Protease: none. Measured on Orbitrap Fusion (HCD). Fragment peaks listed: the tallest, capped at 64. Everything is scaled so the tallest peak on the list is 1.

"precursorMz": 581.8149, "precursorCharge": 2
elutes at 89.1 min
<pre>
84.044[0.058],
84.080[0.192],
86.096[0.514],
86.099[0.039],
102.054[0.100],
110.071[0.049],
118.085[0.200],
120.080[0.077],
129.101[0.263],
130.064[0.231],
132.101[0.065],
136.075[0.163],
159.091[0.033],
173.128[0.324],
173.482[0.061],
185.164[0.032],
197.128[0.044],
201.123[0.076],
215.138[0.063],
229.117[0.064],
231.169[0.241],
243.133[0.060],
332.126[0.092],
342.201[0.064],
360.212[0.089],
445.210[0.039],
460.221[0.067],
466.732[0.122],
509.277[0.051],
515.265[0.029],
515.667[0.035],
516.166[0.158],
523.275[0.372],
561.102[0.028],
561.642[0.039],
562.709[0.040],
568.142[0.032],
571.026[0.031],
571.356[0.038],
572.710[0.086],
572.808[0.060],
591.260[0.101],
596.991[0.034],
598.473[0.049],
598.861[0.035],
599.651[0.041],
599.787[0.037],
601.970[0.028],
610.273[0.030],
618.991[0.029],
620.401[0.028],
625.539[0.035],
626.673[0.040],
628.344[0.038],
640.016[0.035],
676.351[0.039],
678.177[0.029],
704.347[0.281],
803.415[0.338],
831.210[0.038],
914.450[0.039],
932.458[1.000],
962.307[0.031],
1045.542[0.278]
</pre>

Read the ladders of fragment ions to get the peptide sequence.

A precursor at m/z 581.8149 with charge 2+ means a neutral mass of 1161.615 Da.

Here is the y series, read from the C-terminus and starting from water plus a proton (19.018):
y1 118.085: +99.067 = V
y2 231.169: +113.084 = L/I
y3 360.212: +129.043 = E
End of the y ladder to MH+: 802.41 = an unresolved gap

b ions in order from the N-terminus, measured from a proton (1.007):
b? 460.221: +459.214 = an unresolved gap
b? 591.260: +131.039 = M
b? 704.347: +113.087 = L/I
b? 803.415: +99.068 = V
b? 932.458: +129.043 = E
b? 1045.542: +113.084 = L/I
The gap from the last b ion to the whole peptide (MH+, less water) is 99.07, which corresponds to V

That gives <459.214>MLVELV; these steps do not settle the rest. I and L are not distinguished.

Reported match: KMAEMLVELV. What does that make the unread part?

459.214 = KMAE (calculated 459.215)
Its calculated mass is 1161.614 Da, and the precursor gives 1161.615.

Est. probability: 99%
Labelled peaks: 118.09 -> y1+; 231.17 -> y2+; 360.21 -> y3+; 460.22 -> b4+; 591.26 -> b5+; 704.35 -> b6+; 803.42 -> b7+; 932.46 -> b8+; 466.73 -> b8++; 1045.54 -> b9+; 523.28 -> b9++; 342.20 -> y3-H2O+; 914.45 -> b8-H2O+; 676.35 -> a6+; 572.81 -> precursor-H2O++; 201.12 -> internal-VE-CO; 215.14 -> internal-EL-CO; 229.12 -> internal-VE; 243.13 -> internal-EL; 332.13 -> internal-MAE; 445.21 -> internal-AEML; 84.04 -> imm. E-H2O; 84.08 -> imm. K-NH3; 86.10 -> imm. L/I; 102.05 -> imm. E